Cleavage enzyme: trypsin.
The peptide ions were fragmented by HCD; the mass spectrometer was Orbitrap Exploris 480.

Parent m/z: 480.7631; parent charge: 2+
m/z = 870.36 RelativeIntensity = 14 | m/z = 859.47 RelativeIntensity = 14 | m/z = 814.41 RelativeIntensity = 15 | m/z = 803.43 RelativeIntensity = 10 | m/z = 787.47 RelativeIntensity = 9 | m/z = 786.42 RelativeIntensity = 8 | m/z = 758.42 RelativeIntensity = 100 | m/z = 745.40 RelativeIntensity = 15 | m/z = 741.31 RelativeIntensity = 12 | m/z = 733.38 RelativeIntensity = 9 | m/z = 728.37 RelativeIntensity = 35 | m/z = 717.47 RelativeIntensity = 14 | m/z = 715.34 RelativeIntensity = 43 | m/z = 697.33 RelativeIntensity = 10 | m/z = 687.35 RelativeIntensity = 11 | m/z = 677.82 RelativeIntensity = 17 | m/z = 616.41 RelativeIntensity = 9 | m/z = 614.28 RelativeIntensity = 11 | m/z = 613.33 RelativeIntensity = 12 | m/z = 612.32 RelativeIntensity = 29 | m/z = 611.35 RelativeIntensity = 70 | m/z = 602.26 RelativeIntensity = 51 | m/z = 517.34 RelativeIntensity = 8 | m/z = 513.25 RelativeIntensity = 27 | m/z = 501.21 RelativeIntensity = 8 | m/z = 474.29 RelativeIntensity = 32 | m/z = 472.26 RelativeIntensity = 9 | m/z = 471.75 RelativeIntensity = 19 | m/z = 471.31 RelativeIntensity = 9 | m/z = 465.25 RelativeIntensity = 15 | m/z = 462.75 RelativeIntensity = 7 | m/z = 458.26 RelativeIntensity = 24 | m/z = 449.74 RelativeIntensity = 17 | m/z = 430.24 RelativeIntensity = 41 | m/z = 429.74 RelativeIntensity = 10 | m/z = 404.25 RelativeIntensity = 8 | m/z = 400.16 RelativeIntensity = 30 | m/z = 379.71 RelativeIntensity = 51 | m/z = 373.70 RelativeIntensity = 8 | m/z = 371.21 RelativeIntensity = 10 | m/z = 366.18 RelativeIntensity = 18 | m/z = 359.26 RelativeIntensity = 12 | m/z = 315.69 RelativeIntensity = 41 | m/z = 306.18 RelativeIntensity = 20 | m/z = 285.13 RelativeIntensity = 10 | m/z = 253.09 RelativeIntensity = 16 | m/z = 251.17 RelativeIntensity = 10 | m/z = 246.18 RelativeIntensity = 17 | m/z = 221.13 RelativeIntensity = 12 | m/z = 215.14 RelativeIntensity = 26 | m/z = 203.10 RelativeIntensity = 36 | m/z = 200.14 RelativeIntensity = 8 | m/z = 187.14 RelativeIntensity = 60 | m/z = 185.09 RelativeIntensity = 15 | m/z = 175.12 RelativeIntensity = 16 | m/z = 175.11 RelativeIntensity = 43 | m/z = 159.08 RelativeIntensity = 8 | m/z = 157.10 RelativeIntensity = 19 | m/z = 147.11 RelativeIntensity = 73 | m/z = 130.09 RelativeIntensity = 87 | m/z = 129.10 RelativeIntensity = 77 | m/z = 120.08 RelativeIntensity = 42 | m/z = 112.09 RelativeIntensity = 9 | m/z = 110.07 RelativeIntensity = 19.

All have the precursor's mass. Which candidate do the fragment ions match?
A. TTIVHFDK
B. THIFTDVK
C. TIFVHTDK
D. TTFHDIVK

TTFHDIVK, candidate D. Ion types: b and y; matched: 7 for A, 6 for B, 5 for C and 14 for D.

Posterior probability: 99%
Fragment annotation:
110.07,imm H
120.08,imm F
129.10,y1-H2O
130.09,y1-NH3
147.11,y1
175.11,a2
185.09,b2-H2O
203.10,b2
246.18,y2
253.09,int HD
285.13,int FH
306.18,y5++
359.26,y3
366.18,int HDI
379.71,y6++
400.16,int FHD
430.24,y7++
465.25,int HDIV
474.29,y4
501.21,int TFHD
513.25,int FHDI
602.26,b5
611.35,y5
687.35,a6
697.33,b6-H2O
715.34,b6
758.42,y6
786.42,a7
814.41,b7
859.47,y7